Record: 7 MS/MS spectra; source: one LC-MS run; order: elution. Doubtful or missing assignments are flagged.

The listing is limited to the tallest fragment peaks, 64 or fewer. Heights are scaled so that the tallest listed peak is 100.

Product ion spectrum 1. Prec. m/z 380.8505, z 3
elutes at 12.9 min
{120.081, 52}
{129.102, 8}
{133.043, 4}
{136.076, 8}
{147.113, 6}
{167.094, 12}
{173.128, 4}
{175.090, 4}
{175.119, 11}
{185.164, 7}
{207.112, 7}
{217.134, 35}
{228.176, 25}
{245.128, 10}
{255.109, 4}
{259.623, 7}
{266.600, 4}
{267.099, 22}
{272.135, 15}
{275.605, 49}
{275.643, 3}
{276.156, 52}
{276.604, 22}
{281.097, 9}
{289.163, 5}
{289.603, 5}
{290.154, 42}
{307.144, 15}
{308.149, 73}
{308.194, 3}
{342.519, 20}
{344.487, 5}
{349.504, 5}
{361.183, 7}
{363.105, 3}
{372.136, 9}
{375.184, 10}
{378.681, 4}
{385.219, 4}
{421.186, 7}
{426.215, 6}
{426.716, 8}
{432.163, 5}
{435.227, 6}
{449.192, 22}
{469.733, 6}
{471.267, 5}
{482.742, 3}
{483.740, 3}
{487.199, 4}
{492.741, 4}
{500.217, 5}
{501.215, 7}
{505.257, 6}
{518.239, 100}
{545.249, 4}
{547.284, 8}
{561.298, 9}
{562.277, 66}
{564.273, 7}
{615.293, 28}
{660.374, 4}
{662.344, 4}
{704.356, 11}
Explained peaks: y_1 +K at 147.11 | y_3²⁺ +EG at 167.09 | y_6 +GK[Carbamidomethyl]E at 704.36 | y_7²⁺ +F at 426.22 | y_8²⁺ +S at 469.73 | y_9²⁺ +A at 505.26 | y_1-H2O at 129.10 | a_2 at 175.09 | imm(F) at 120.08
First choice: MASFGK[Carbamidomethyl]EEGK
Estimated confidence: 30%
Neutral mass: 1139.530 Da

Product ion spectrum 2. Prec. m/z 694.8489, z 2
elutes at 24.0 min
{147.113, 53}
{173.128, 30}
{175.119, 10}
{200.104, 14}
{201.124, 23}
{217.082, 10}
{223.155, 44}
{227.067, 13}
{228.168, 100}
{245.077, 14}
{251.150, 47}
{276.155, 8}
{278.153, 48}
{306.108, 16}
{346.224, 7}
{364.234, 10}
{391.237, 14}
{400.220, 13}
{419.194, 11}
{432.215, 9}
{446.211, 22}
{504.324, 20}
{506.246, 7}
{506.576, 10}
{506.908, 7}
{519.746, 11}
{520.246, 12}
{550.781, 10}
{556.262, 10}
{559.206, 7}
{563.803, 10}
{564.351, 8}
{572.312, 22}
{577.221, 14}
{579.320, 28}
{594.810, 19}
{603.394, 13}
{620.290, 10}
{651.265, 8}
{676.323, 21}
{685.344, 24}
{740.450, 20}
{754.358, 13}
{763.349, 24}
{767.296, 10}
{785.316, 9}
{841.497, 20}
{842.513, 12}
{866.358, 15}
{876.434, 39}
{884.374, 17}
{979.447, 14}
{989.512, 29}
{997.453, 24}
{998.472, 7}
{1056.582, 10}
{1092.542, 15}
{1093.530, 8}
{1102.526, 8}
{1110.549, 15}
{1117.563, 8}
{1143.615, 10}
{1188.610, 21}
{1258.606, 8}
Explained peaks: y_1 +K at 147.11 | y_2 +M at 278.15 | y_3 +L at 391.24 | y_4 +L at 504.32 | y_5 +V at 603.39 | y_6 +H at 740.45 | y_7 +T at 841.50 | y_9 +SQ at 1056.58 | y_10 +S at 1143.62 | y_10²⁺ at 572.31 | b_2 +ED at 245.08 | b_7 at 785.32 | b_8 +V at 884.37 | b_9 +L at 997.45 | b_10 +L at 1110.55 | y_10-NH3²⁺ at 563.80 | b_2-H2O at 227.07 | b_7-H2O at 767.30 | b_8-H2O at 866.36 | b_9-H2O at 979.45 | b_10-H2O at 1092.54 | b_10-NH3 at 1093.53 | a_2 at 217.08 | parent-H2O²⁺ at 685.34
First choice: EDSSQTHVLLMK as its M+1 isotope
Estimated confidence: 99%
From protein: Sodium/potassium-transporting ATPase subunit alpha (ATP1A4, A0A9L0QX34)
Position in protein: 535-546
Neutral mass: 1387.683 Da (M+1 peak)

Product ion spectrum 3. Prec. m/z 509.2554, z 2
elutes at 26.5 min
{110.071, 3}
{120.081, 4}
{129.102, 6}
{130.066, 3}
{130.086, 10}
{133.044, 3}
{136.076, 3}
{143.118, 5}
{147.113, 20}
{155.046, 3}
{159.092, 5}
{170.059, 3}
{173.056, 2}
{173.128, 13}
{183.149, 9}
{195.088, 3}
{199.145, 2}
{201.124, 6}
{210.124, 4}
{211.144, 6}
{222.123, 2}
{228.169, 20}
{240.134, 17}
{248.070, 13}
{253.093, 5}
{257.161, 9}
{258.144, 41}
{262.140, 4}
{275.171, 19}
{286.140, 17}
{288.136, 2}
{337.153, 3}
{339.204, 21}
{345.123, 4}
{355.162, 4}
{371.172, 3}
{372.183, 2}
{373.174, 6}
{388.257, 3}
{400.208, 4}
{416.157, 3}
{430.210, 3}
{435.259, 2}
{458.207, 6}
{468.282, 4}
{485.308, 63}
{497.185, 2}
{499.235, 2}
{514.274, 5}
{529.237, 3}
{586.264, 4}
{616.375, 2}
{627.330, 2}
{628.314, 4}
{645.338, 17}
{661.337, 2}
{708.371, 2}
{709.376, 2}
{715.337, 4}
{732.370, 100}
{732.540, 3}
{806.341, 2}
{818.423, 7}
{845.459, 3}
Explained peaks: y_1 +K at 147.11 | y_2 +Q at 275.17 | y_3 +I at 388.26 | y_4 +P at 485.31 | y_5 +C[Carbamidomethyl] at 645.34 | y_6 +S at 732.37 | y_7 +I at 845.46 | b_2 +[Formyl]-SG at 173.06 | b_3 +I at 286.14 | b_4 +S at 373.17 | y_1-H2O at 129.10 | y_1-NH3 at 130.09 | y_2-H2O at 257.16 | y_4-NH3 at 468.28 | y_5-NH3 at 628.31 | y_6-NH3 at 715.34 | b_2-H2O at 155.05 | b_4-H2O at 355.16 | a_3 at 258.14 | int(IS-CO) at 173.13 | int(PI-CO) at 183.15 | int(IS) at 201.12 | int(PI) at 211.14 | int(SC[Carbamidomethyl]) at 248.07 | int(PIQ) at 339.20 | int(SC[Carbamidomethyl]P) at 345.12 | int(C[Carbamidomethyl]PI) at 371.17 | int(ISC[Carbamidomethyl]P) at 458.21 | int(C[Carbamidomethyl]PIQ) at 499.24 | imm(C(cam)) at 133.04
First choice: [Formyl]-SGISC[Carbamidomethyl]PIQK
Estimated confidence: 90%
From protein: NPC intracellular cholesterol transporter 2 (NPC2, F7CIW5)
Position in protein: 95-103
Neutral mass: 1016.496 Da

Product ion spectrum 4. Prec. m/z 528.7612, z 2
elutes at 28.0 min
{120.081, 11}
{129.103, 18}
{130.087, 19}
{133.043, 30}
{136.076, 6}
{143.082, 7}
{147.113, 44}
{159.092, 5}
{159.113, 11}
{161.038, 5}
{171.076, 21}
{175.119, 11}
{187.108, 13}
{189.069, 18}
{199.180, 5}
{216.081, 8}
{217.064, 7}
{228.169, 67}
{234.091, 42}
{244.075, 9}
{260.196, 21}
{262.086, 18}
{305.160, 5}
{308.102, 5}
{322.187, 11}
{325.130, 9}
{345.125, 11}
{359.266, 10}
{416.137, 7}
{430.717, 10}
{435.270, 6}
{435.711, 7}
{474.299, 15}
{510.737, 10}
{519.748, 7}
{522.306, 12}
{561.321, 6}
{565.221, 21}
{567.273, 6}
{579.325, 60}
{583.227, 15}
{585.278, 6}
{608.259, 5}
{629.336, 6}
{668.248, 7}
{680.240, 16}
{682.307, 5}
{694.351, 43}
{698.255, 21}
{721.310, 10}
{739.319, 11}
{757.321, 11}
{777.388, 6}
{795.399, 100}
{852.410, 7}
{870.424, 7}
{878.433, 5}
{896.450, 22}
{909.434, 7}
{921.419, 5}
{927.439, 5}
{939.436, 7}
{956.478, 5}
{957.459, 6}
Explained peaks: y_1 +K at 147.11 | y_2 +I at 260.20 | y_3 +V at 359.27 | y_4 +D at 474.30 | y_5 +S at 561.32 | y_7 +GD[Cation:Al] at 757.32 | y_8 +I at 870.42 | y_8²⁺ at 435.71 | y_9 +S at 957.46 | b_2 +VS at 187.11 | b_6 at 583.23 | b_7 +D at 698.26 | y_1-H2O at 129.10 | y_1-NH3 at 130.09 | y_6-H2O at 682.31 | y_7-H2O at 739.32 | y_8-H2O at 852.41 | y_9-H2O at 939.44 | b_6-H2O at 565.22 | b_7-H2O at 680.24 | a_2 at 159.11 | parent-H2O²⁺ at 519.75
First choice: VSIGDSDVIK + an aluminium ion in place of three protons (+23.958 Da) (site open)
Estimated confidence: 90%
From protein: Jacalin-type lectin domain-containing protein (A0A3Q2GVZ5)
Position in protein: 43-52
Neutral mass: 1055.508 Da

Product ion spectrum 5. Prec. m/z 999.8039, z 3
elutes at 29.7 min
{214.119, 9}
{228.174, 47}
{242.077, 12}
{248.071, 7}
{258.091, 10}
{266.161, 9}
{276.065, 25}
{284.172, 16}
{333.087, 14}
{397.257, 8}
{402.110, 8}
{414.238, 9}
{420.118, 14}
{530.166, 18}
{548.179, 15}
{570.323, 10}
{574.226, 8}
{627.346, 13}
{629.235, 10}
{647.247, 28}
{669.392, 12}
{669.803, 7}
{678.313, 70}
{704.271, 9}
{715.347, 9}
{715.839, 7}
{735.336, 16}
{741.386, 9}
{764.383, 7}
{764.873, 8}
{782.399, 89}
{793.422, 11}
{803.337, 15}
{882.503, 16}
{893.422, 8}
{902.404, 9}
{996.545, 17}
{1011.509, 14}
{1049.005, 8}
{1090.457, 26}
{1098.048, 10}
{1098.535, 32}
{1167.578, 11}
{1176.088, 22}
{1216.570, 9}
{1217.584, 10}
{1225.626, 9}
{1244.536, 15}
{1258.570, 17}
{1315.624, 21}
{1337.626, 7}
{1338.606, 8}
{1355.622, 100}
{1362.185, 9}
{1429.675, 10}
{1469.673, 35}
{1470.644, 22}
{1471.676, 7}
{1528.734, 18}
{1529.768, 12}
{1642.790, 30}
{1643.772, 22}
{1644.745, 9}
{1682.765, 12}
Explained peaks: y_2 +HK at 284.17 | y_3 +L at 397.26 | y_6 +PC[Carbamidomethyl]Q at 782.40 | y_8 +TQ at 1011.51 | y_9 +S at 1098.54 | y_10 +C[Carbamidomethyl] at 1258.57 | y_11 +P at 1355.62 | y_11²⁺ at 678.31 | y_12 +N at 1469.67 | y_12²⁺ at 735.34 | y_14 +NV at 1682.77 | y_18²⁺ at 1098.05 | y_20²⁺ +GV at 1176.09 | y_21²⁺ +V at 1225.63 | b_2 +DC[Carbamidomethyl] at 276.07 | b_3 +G at 333.09 | b_4 +S at 420.12 | b_5 +Q at 548.18 | b_6 +V at 647.25 | b_7 +G at 704.27 | b_8 +V at 803.34 | b_9 +V at 902.40 | b_11 +K[Carbamidomethyl]E at 1216.57 | b_12 +V at 1315.62 | b_13 +N at 1429.68 | b_13²⁺ at 715.35 | b_14 +V at 1528.73 | b_14²⁺ at 764.87 | b_15 +N at 1642.79 | y_2-H2O at 266.16 | y_7-NH3 at 893.42 | y_11-H2O at 1337.63 | y_11-NH3 at 1338.61 | y_11-NH3²⁺ at 669.80 | y_20-NH3²⁺ at 1167.58 | b_4-H2O at 402.11 | b_5-H2O at 530.17 | b_6-H2O at 629.24 | a_2 at 248.07 | int(VN) at 214.12 | int(PC[Carbamidomethyl]) at 258.09 | int(VK[Carbamidomethyl]E) at 414.24 | int(PC[Carbamidomethyl]STQ) at 574.23
First choice: DC[Carbamidomethyl]GSQVGVVK[Carbamidomethyl]EVNVNPC[Carbamidomethyl]STQPC[Carbamidomethyl]QLHK
Estimated confidence: 65%
Lower-ranked matches: DC[Carbamidomethyl]GSQVGVVKE[Carbamidomethyl]VNVNPC[Carbamidomethyl]STQPC[Carbamidomethyl]QLHK - 5%
The site of the modification is ambiguous.
Neutral mass: 2996.390 Da

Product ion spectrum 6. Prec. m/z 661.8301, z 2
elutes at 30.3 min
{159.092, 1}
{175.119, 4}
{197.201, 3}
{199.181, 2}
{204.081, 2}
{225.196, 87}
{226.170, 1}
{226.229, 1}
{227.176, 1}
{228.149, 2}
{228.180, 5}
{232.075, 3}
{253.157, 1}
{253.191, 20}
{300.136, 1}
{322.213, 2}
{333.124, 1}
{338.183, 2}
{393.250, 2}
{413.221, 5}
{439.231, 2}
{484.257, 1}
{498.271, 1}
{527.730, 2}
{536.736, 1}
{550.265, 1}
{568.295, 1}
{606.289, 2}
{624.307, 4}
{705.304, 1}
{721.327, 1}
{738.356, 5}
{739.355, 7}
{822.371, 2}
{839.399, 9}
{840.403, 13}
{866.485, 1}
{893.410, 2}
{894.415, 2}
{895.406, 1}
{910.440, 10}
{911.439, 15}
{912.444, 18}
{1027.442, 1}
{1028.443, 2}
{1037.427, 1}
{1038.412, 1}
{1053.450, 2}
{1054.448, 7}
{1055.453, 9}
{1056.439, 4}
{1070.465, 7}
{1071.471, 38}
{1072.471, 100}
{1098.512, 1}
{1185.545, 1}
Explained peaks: y_1 +R at 175.12 | y_2 +Y at 338.18 | y_3 +T at 439.23 | y_5 +GQ at 624.31 | y_6 +N at 738.36 | y_7 +T at 839.40 | y_8 +A at 910.44 | y_9 +C[Carbamidomethyl] at 1070.47 | b_2 +[Delta:H(2)C(2)]-LI at 253.19 | b_3 +C[Carbamidomethyl] at 413.22 | b_4 +A at 484.26 | y_4-NH3 at 550.27 | y_5-H2O at 606.29 | y_6-NH3 at 721.33 | y_7-NH3 at 822.37 | y_8-NH3 at 893.41 | y_9-NH3 at 1053.45 | b_7-NH3 at 739.36 | a_2 at 225.20 | int(C[Carbamidomethyl]A-CO) at 204.08 | int(C[Carbamidomethyl]A) at 232.08 | int(C[Carbamidomethyl]AT) at 333.12
First choice: [Delta:H(2)C(2)]-LIC[Carbamidomethyl]ATNGQTYR
Estimated confidence: 90%
From protein: Kazal-like domain-containing protein (LOC102149479, A0A9L0S0X5)
Position in protein: 51-61
Neutral mass: 1321.646 Da

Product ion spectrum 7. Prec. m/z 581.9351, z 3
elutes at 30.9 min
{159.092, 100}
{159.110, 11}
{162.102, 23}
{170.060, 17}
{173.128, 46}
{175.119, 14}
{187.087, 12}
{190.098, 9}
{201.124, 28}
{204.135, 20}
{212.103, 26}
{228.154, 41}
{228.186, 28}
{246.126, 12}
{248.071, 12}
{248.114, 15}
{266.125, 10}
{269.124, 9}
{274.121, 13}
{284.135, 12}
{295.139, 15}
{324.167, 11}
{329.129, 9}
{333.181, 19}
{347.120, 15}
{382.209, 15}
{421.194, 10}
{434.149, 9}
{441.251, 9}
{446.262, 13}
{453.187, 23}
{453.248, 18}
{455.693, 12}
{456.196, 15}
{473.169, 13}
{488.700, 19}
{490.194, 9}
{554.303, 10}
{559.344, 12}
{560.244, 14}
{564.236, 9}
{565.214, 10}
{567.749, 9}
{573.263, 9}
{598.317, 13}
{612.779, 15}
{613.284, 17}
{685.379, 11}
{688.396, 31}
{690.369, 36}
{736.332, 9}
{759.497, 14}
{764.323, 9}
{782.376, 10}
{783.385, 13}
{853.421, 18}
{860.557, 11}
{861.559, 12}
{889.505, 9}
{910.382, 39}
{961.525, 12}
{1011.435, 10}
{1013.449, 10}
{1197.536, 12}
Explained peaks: y_1 +R at 175.12 | y_5 at 690.37 | b_2 +WC[Carbamidomethyl] at 347.12 | b_3 +S at 434.15 | imm(W) at 159.09
First choice: WC[Carbamidomethyl]SLTENYSGK[Carbamidomethyl]WR
Estimated confidence: 35%
Neutral mass: 1742.783 Da

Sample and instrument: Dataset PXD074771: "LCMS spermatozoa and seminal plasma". The sample comes from Equus caballus. Recorded for this sample: material: spermatozoa (semen pellet). Cleavage enzyme: trypsin. Instrument: Q Exactive HF, HCD.